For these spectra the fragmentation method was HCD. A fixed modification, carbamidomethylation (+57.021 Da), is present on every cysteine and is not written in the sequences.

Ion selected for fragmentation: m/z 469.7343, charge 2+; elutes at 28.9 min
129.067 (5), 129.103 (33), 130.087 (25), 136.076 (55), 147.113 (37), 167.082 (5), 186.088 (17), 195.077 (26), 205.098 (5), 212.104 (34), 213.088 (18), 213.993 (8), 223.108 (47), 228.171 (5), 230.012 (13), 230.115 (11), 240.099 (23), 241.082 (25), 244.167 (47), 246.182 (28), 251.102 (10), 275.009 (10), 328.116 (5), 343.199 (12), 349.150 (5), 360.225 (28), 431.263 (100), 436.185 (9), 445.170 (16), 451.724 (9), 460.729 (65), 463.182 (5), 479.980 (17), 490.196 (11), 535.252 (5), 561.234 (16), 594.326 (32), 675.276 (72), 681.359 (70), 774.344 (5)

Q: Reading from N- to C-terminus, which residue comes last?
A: Lysine, i.e. K.

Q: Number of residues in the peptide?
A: 8 residues long.

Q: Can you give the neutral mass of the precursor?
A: The neutral mass is 937.454 Da, from (m/z − 1.00728) × 2.

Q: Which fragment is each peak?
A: 129.103 = y1-H2O, 130.087 = y1-NH3, 136.076 = immonium Y, 147.113 = y1, 186.088 = internal AN, 223.108 = internal SY-CO, 228.171 = y2-H2O, 230.115 = a2, 240.099 = b2-H2O, 241.082 = b2-NH3, 246.182 = y2, 251.102 = internal SY, 328.116 = b3-NH3, 343.199 = y3-NH3, 349.150 = internal YAN, 360.225 = y3, 431.263 = y4, 436.185 = internal SYAN, 460.729 = precursor-H2O 2+, 490.196 = b4-H2O, 561.234 = b5-H2O, 594.326 = y5, 675.276 = b6-H2O, 681.359 = y6, 774.344 = b7-H2O

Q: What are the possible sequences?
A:
#1 QESYANVK (prob. 99%)

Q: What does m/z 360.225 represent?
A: m/z 360.225 corresponds to y3, i.e. the last 3 residues (NVK), charge 1+.

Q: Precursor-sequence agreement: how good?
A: Error in ppm: +3.8 (calculated m/z 469.7325).

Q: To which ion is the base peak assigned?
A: Peak m/z 431.263 -> y4: the last 4 residues (ANVK), charge 1+.